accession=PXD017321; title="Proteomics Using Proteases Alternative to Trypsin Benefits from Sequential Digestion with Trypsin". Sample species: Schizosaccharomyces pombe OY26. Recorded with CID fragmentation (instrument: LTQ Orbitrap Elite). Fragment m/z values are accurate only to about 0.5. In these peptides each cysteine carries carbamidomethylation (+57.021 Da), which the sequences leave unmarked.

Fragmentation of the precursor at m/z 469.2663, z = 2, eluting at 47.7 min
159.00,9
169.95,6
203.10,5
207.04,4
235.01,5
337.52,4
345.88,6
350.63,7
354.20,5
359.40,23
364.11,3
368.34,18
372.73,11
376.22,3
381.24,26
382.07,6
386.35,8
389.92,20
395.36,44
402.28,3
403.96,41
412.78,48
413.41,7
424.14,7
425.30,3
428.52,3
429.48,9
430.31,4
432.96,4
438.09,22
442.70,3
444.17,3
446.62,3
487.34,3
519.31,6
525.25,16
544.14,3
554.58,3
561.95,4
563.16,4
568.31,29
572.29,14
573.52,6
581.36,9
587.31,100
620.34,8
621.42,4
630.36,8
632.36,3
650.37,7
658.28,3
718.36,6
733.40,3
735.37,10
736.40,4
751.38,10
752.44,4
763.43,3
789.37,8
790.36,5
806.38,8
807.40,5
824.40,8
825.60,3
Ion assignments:
203.10	y2 +AI
650.37	y5 +RKY
751.38	y6 +T
376.22	y6 2+
444.17	b3 +WTR
572.29	b4 +K
735.37	b5 +Y
368.34	b5 2+
806.38	b6 +A
403.96	b6 2+
632.36	y5-H2O
733.40	y6-H2O
718.36	b5-NH3
789.37	b6-NH3
736.40	b5 13C
752.44	y6 13C
790.36	b6-NH3 13C
807.40	b6 13C
Sequence: WTRKYAI
Probability: 0.99
Modified residues: none; Elemental formula: C45H68N12O10; Calculated monoisotopic mass: 936.5181 Da; Precursor mass error: -0.1 ppm; Matched intensity: 23%; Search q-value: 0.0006; From protein: Ubiquitin-conjugating enzyme E2 4 (ubc4, P46595); Residues: 141-147; Protein's organism: Schizosaccharomyces pombe; Stretches of unproven order: none